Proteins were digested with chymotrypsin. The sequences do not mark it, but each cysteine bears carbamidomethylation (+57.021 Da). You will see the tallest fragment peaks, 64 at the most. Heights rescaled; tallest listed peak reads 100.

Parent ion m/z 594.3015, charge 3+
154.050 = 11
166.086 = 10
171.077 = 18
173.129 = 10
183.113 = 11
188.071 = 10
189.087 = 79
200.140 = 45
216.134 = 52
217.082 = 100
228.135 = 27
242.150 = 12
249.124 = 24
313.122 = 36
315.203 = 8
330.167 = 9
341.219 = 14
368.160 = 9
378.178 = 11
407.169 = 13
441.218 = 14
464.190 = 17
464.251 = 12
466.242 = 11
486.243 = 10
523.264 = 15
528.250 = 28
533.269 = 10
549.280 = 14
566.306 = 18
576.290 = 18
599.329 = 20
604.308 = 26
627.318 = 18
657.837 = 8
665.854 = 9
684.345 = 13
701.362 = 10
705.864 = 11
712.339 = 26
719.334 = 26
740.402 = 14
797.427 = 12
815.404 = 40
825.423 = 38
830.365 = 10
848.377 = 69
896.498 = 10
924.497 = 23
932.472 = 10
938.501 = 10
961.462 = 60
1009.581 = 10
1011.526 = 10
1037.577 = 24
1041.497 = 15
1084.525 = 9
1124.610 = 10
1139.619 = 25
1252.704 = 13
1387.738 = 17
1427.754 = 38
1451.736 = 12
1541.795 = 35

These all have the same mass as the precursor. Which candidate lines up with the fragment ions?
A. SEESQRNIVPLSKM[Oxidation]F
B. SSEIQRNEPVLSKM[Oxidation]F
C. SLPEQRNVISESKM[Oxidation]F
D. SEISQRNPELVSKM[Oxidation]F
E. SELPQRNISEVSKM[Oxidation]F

SEISQRNPELVSKM[Oxidation]F, choice D.

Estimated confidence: very high, 99%
Fragment matches:
217.082,b2
189.087,a2
815.404,b7
313.122,y2
528.250,y4
249.124,y2-CH4SO
627.318,y5
1387.738,y12-CH4SO
1041.497,b9
740.402,y6
441.218,y3
464.251,y4-CH4SO
1451.736,y12
486.243,int SQRN
166.086,y1
701.362,b6
330.167,b3
315.203,int VSK